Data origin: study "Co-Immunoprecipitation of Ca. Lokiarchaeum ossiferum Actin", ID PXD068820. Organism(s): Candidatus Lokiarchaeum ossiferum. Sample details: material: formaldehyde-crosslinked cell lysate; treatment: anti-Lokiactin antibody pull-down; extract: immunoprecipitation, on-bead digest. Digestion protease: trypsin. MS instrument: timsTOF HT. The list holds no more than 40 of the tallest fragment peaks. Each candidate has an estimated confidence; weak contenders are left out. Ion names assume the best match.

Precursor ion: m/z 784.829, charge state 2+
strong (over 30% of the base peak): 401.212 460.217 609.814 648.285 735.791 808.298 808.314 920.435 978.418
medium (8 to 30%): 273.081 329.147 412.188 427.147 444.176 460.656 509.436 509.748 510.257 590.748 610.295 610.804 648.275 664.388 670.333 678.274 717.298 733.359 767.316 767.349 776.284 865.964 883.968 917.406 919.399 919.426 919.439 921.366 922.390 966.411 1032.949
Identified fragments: 329.147 b(3); 401.212 y(3); 427.147 b(4)-17; 444.176 b(4); 648.275 y(5); 678.274 y(11)^2; 808.314 y(6); 921.366 b(8); 978.418 y(8)
Assignment: VNDDFGIC[Carbamidomethyl]SC[Carbamidomethyl]PER (0.99)
Modifications: carbamidomethylation on C8 and carbamidomethylation on C10
Elemental formula: C63H97N19O24S2
Monoisotopic mass: 1567.6395 Da
Explained intensity: 32%
Backbone bonds with an ion: 7 of 12
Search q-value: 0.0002
From protein: UDP-N-acetyl-D-mannosamine dehydrogenase (NEF87_004315, A0ABY6HWZ4)
Organism: Candidatus Lokiarchaeum
Observed mass: 1567.643 Da